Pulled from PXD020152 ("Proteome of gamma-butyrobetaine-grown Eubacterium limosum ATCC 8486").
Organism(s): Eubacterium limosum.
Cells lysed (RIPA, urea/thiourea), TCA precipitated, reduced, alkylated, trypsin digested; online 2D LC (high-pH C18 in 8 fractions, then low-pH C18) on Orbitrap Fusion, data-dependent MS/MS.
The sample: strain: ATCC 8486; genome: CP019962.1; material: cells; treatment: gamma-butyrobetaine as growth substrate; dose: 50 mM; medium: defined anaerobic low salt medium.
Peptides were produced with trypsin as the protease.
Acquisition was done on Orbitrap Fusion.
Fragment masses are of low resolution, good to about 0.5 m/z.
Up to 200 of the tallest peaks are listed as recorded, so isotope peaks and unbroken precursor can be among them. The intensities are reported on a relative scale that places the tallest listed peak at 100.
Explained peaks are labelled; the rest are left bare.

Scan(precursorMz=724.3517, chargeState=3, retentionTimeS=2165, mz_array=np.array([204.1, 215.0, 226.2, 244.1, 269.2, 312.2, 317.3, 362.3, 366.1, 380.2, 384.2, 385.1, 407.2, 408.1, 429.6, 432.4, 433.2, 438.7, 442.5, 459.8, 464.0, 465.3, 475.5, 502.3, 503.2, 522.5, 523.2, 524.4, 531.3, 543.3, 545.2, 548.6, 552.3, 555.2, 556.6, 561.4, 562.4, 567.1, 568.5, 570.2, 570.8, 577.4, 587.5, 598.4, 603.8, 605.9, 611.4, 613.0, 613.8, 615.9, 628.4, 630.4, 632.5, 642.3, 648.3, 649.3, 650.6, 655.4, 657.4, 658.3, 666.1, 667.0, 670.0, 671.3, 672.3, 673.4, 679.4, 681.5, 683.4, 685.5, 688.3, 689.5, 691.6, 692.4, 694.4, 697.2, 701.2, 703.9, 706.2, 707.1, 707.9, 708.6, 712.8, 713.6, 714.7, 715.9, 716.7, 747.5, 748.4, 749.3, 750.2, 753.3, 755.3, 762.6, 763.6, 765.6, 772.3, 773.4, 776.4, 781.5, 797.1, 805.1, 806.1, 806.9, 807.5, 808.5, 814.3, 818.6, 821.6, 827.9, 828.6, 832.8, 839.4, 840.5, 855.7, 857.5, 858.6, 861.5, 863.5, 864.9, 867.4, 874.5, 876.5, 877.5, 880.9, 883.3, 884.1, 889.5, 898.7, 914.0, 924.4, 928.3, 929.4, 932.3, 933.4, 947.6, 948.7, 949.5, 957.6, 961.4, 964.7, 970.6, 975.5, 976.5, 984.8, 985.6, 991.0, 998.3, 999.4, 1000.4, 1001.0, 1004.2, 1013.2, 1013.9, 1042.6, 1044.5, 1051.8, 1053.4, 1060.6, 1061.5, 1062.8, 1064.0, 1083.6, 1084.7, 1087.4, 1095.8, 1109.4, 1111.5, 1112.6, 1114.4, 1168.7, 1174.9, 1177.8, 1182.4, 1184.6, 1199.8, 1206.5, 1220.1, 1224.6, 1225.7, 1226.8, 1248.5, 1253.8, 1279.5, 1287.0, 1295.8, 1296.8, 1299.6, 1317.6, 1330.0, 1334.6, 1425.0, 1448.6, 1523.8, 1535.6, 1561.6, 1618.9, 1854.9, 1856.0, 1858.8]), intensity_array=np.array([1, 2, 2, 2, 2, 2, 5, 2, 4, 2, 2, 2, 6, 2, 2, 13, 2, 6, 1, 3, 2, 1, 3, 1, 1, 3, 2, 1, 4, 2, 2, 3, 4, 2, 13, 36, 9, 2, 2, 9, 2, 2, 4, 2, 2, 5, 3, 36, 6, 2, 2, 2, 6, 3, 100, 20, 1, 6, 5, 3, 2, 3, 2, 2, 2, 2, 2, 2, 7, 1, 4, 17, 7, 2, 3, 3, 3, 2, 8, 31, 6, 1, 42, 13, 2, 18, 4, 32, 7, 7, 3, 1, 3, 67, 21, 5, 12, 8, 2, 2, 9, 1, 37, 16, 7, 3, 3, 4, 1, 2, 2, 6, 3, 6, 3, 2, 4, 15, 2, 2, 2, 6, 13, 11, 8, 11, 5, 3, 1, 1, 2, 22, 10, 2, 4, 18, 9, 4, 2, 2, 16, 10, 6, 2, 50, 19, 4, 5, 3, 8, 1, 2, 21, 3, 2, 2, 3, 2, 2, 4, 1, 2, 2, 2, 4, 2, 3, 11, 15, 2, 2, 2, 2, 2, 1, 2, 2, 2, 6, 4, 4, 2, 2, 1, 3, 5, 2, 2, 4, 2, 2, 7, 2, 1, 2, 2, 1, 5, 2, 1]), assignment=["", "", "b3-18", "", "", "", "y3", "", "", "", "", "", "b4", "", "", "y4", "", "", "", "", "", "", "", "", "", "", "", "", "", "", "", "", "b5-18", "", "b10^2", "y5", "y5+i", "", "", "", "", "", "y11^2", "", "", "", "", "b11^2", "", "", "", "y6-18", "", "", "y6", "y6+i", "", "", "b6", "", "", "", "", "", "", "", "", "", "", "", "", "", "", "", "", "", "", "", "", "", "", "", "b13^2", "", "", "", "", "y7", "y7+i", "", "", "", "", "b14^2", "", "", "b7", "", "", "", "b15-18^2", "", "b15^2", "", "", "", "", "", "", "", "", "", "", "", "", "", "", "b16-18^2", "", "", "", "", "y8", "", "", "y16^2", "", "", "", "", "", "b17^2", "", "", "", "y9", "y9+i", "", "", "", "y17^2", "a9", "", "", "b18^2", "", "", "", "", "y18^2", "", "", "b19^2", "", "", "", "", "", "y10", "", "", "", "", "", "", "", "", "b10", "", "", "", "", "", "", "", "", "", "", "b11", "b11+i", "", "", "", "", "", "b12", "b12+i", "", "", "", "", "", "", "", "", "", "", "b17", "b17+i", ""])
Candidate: ATAYYSDPEILAEVSEDLGK
Probability correct: 0.99
Molecular formula: C96H147N21O36; Calculated mass: 2170.0318 Da; Cleavages seen: 16 of 19; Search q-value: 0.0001; Protein match: Pyridoxal 5'-phosphate synthase subunit PdxS (pdxS, A0ABT5UWK1); Protein's organism: Eubacterium limosum; Measured neutral mass: 2170.033 Da